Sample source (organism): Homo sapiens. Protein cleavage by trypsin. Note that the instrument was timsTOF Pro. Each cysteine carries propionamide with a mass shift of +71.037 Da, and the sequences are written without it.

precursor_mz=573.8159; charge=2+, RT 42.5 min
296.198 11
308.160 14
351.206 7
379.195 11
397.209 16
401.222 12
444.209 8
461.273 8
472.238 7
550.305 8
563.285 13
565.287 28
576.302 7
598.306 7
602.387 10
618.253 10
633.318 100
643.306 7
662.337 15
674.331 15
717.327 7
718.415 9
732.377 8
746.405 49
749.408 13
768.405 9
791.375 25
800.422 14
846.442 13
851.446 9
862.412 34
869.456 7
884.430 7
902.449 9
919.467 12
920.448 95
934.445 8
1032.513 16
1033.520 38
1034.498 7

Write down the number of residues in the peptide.
The peptide has 11 residues.

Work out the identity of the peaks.
461.273 y5, 576.302 y6 +D, 633.318 y7 +G, 746.405 y8 +L, 920.448 y9 +C, 1033.520 y10 +I, 401.222 b3 +IIC, 308.160 y7-H2O++, 902.449 y9-H2O

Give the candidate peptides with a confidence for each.
IICLGDSAVGK
Probability correct: 99%

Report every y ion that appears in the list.
y5, y6, y7, y8, y9 and y10.

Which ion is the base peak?
The ion y7 gives the peak at m/z 633.318; it corresponds to the last 7 residues (GDSAVGK), charge 1+.